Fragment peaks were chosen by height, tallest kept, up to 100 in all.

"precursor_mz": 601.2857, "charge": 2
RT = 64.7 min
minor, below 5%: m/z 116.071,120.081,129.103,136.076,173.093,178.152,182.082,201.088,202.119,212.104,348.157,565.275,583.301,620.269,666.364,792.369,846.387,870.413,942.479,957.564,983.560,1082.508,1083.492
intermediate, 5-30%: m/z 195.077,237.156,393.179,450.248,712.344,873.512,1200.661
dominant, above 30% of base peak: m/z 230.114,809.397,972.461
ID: TQYPFDFRGA (prob. 0.99)
Mods: none
Monoisotopic mass: 1200.5564 Da
Mass error: +0.4 ppm
Matched intensity: 84%
Protein match: Ectonucleoside triphosphate diphosphohydrolase 2 (ENTPD2, Q9Y5L3)
Location: 148-157
Order taken from the database: T1-Q2, F7-A10
Peak identities: y4 at 450.248; y5 +D at 565.275; y6 +F at 712.344; y7 +P at 809.397; y8 +Y at 972.461; b2 +TQ at 230.114; b3 +Y at 393.179; y7-NH3 at 792.369; y9-H2O at 1082.508; y9-NH3 at 1083.492; b2-H2O at 212.104; b5-NH3 at 620.269; a2 at 202.119; imm(F) at 120.081; imm(Y) at 136.076

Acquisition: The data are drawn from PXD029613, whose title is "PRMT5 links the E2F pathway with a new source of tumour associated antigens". The sample comes from Homo sapiens. Recorded for this sample: strain: HCT116; material: colon cancer cells. No protease was used to prepare these peptides. Spectrometer: Orbitrap Fusion Lumos.